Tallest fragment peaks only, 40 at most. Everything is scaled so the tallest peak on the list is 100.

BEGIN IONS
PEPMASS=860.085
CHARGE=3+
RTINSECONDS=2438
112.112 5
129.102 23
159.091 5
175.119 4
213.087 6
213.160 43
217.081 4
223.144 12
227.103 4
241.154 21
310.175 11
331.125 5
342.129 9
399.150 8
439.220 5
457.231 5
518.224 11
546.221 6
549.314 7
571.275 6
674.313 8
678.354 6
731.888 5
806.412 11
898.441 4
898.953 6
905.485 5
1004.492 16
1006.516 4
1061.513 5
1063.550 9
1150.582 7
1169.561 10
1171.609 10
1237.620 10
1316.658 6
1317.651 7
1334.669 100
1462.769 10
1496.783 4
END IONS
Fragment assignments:
  175.119 y1
  549.314 y4
  678.354 y5
  806.412 y6
  905.485 y7
  1006.516 y8
  1063.550 y9
  1150.582 y10
  1237.620 y11
  1334.669 y12
  1462.769 y13
  731.888 y13++
  898.441 y16++
  1004.492 y18++
  1061.513 y19++
  1169.561 y21++
  241.154 b2
  457.231 b4
  571.275 b5
  1316.658 y12-H2O
  1317.651 y12-NH3
  223.144 b2-H2O
  310.175 b3-H2O
  439.220 b4-H2O
  112.112 a1
  213.160 a2
  213.087 internal PD
  217.081 internal SE
  331.125 internal SEN
  342.129 internal PDE
  399.150 internal PDEG
  546.221 internal PDEGF
  674.313 internal PDEGFK
Match: (+26)-ITSENPDEGFKPSSGTVQELNFR, probable, 85%
Theoretical neutral mass: 2577.2347 Da; Intensity explained: 86%; Bond coverage: 15 of 22; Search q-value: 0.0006; Neutral mass: 2577.233 Da

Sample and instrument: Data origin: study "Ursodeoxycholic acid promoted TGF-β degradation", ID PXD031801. This one is from Mus musculus. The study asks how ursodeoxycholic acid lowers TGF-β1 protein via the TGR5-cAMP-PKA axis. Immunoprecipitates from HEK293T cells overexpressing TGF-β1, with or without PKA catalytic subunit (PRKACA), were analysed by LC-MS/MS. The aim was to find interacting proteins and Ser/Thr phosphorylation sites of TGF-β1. Sample conditions: strain: HEK293T; material: immunoprecipitate from cells. Cleavage enzyme: trypsin. Note that the data were acquired on Orbitrap Fusion Lumos with HCD fragmentation.